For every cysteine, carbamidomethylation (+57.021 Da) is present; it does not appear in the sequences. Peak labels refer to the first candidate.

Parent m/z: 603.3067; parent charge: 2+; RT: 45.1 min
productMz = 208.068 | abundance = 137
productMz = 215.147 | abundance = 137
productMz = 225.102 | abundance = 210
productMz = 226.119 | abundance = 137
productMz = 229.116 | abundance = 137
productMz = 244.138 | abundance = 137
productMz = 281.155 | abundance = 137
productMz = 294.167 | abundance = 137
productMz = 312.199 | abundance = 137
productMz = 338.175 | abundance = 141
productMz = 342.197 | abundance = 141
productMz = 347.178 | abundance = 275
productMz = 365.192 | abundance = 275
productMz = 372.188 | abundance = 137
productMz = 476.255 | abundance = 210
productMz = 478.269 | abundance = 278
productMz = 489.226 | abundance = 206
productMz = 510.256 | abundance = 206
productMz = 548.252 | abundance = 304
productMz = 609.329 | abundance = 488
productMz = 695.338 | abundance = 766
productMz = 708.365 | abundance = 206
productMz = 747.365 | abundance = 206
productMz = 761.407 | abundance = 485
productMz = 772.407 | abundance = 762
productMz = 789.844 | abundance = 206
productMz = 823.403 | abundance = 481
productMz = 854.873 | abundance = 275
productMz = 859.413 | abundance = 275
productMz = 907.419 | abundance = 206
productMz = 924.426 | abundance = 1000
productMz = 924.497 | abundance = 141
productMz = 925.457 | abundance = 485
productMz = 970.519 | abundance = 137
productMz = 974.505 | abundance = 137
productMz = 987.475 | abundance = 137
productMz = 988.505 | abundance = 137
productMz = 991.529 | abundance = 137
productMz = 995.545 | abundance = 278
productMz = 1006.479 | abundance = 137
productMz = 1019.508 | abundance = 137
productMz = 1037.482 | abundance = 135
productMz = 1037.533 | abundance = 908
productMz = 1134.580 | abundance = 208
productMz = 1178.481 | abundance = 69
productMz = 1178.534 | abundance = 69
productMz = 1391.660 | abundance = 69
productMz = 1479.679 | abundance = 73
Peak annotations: 924.426 [y7]; 1037.533 [y8]; 695.338 [y5]; 823.403 [y6]; 548.252 [y4]; 476.255 [TQFV internal]; 1134.580 [y9]; 510.256 [y8-H2O++]; 907.419 [y7-NH3]; 1019.508 [y8-H2O]
Candidates:
* APITQFVNCR, confident
Modifications: only the fixed ones | Chemical formula: C52H84N16O15S | Monoisotopic mass: 1204.6023 Da | Precursor mass error: -2.8 ppm | Intensity explained: 36% | Measured neutral mass: 1204.599 Da | Order taken from the database: V7-R10

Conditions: Source species: Oncorhynchus mykiss. Conditions of this sample: material: posterior intestinal mucosa; treatment: mock exposure (sterile tryptic soya broth); time: 3 days post exposure; extract: FASP tryptic digest. Enzyme used for proteolysis: trypsin. Spectra from TripleTOF 5600.